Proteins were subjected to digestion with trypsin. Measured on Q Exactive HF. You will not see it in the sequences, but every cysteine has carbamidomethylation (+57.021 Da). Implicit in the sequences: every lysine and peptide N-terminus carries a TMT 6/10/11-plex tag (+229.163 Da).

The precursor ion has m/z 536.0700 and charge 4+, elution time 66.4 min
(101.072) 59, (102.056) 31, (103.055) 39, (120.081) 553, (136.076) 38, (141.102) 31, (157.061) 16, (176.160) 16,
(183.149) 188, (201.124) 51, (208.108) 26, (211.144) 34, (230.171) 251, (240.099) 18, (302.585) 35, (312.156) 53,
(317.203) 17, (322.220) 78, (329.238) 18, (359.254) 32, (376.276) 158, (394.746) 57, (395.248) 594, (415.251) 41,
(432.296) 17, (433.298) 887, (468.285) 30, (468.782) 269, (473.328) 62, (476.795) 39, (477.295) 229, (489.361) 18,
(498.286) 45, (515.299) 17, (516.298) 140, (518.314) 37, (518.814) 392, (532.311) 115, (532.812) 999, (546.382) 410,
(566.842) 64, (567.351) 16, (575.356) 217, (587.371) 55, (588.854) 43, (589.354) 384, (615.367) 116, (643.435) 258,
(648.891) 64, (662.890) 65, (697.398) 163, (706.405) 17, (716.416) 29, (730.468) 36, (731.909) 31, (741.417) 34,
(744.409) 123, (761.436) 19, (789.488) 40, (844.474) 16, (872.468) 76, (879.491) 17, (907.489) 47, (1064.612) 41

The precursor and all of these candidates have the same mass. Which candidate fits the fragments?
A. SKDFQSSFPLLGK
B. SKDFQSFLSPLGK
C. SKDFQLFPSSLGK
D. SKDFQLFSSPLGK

Option D. Count of matched b and y ions: 9 for A, 13 for B, 11 for C and 15 for D.

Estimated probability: 0.99
What each peak is: 376.28 [y1]; 433.30 [y2]; 546.38 [y3]; 643.44 [y4]; 322.22 [y4 2+]; 730.47 [y5]; 317.20 [b1]; 789.49 [b3]; 395.25 [b3 2+]; 468.78 [b4 2+]; 1064.61 [b5]; 532.81 [b5 2+]; 589.35 [b6 2+]; 662.89 [b7 2+]; 706.41 [b8 2+]; 359.25 [y1-NH3]; 697.40 [b8-H2O 2+]; 183.15 [internal PL-CO]; 211.14 [internal PL]; 101.07 [Q immonium]; 120.08 [F immonium]; 230.17 [whole tag]